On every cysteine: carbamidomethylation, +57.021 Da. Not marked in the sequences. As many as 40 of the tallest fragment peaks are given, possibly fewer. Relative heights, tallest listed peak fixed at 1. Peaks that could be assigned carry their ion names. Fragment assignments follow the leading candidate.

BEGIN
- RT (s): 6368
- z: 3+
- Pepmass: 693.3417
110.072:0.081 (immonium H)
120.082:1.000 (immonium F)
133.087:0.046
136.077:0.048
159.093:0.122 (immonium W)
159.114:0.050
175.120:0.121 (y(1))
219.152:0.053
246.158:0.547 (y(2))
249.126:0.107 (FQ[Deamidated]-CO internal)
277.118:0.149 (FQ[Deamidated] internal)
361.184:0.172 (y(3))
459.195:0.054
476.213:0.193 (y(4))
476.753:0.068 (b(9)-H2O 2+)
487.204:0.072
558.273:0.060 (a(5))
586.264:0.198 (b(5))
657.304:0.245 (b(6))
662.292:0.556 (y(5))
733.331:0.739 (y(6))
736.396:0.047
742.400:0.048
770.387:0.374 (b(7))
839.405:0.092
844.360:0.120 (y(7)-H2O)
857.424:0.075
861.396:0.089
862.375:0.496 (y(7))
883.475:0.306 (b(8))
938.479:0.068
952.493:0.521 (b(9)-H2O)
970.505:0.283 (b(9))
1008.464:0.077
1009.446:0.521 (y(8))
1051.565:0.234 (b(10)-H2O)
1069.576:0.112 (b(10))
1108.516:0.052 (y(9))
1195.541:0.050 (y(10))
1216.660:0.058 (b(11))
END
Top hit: FSDHVALLSVFQ[Deamidated]AWDDAR
Match confidence: firm
Alternatives: -
Modified residues: deamidation on Q12; Formula: C95H136N24O29; Calculated mass: 2076.9905 Da; Error: +6.1 ppm; Bonds covered: 13 of 17; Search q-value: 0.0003; Source protein: ATP-dependent RNA helicase A (DHX9, Q08211); Position in protein: 912-929; Measured neutral mass: 2077.003 Da

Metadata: Species sampled: Homo sapiens. Experimental condition: material: RNA pull-down eluate; treatment: bait: biotinylated sense HILPS RNA. The peptides result from digestion with trypsin. The instrument was Q Exactive, and the fragmentation method was HCD.